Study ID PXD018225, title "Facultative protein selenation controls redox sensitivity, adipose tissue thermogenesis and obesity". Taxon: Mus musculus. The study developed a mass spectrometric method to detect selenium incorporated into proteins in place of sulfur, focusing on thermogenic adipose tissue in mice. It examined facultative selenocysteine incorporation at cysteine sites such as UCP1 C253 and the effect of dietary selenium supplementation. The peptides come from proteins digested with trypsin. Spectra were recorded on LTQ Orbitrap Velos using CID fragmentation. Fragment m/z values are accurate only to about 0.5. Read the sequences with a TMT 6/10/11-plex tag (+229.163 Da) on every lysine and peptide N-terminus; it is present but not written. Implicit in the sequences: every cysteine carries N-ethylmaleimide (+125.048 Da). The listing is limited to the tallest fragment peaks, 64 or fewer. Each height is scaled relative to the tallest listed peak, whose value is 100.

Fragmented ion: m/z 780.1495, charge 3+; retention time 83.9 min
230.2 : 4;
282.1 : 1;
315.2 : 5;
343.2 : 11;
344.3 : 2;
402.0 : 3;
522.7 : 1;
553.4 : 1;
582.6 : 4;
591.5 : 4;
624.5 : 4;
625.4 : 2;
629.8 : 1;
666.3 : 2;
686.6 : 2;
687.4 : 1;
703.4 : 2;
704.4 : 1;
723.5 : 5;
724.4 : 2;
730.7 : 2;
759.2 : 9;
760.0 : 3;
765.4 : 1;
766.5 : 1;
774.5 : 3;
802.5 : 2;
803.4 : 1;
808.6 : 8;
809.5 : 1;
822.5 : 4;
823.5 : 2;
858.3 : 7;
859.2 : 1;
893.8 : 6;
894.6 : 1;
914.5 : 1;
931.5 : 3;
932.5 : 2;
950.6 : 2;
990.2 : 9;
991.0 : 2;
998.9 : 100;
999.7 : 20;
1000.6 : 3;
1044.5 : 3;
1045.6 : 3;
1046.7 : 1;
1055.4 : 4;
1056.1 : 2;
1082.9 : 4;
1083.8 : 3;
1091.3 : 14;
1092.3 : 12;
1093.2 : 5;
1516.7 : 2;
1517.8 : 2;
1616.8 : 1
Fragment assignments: 802.5 = y5 | 402.0 = y5^2 | 931.5 = y6 +E | 1044.5 = y7 +I | 759.2 = y12^2 | 808.6 = y13^2 +V | 858.3 = y14^2 +V | 893.8 = y15^2 +A | 998.9 = y17^2 +PL | 343.2 = b1 +L | 553.4 = b3 +PL | 624.5 = b4 +A | 723.5 = b5 +V | 822.5 = b6 +V | 591.5 = b10^2 | 1082.9 = b17^2 | 582.6 = b10-H2O^2 | 315.2 = a1 | 724.4 = b5+i | 803.4 = y5+i | 823.5 = b6+i | 932.5 = y6+i | 1045.6 = y7+i
Leading candidate: LPLAVVGSNTIIEVNGKR
Chance of being right: 99%
Modifications: only the fixed ones
Calculated mass: 2337.4150 Da
Precursor error: +5.0 ppm
Share of listed intensity explained: 62%
Protein's organism: Mus musculus
Measured neutral mass: 2337.427 Da